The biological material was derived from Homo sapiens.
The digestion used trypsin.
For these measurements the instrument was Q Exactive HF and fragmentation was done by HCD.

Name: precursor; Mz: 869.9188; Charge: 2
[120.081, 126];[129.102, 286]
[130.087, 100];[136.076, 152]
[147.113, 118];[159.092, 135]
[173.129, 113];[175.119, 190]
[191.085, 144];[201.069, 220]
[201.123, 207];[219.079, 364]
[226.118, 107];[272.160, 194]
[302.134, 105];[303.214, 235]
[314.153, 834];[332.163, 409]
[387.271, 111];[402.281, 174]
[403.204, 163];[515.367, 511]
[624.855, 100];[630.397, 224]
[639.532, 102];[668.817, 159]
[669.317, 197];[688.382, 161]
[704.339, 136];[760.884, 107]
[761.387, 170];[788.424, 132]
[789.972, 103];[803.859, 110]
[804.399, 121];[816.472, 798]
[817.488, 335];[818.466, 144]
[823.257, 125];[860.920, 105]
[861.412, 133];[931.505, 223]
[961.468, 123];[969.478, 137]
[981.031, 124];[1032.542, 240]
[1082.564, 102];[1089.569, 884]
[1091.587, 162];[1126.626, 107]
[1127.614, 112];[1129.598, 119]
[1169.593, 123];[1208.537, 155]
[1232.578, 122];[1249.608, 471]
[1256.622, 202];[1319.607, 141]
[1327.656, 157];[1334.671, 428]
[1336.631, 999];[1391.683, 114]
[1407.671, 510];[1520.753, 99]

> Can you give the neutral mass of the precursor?
1737.823 Da, the result of (m/z minus 1.00728) times 2.

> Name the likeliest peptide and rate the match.
MSLASC[Carbamidomethyl]GTDWDIVRK [very strong]

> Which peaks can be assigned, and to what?
y1-H2O at 129.10, y1-NH3 at 130.09, y1 at 147.11, Imm-W at 159.09, internal SL-CO at 173.13, a2 at 191.09, b2-H2O at 201.07, internal SL at 201.12, b2 at 219.08, internal SLA at 272.16, y2 at 303.21, b3-H2O at 314.15, b3 at 332.16, y3 at 402.28, b4 at 403.20, y4 at 515.37, y5 at 630.40, y11^2 at 668.82, y11^2+i at 669.32, y12^2 at 704.34, y13^2 at 760.88, y13^2+i at 761.39, y14^2 at 804.40, y6 at 816.47, prec-H2O^2 at 860.92, prec-NH3^2 at 861.41, y7 at 931.51, y8 at 1032.54, y9 at 1089.57, y10-NH3 at 1232.58, y10 at 1249.61, y11-NH3 at 1319.61, y11 at 1336.63, y12 at 1407.67, y13 at 1520.75

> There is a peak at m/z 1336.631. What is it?
mz=1336.631; ion=y11; description=the last 11 residues (SCGTDWDIVRK), charge 1+

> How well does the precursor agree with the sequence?
Calc. m/z 869.9162, error +3.0 ppm.

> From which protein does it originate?
Pre-mRNA-splicing factor ATP-dependent RNA helicase PRP16 (DHX38, Q92620), residues 1057 to 1071.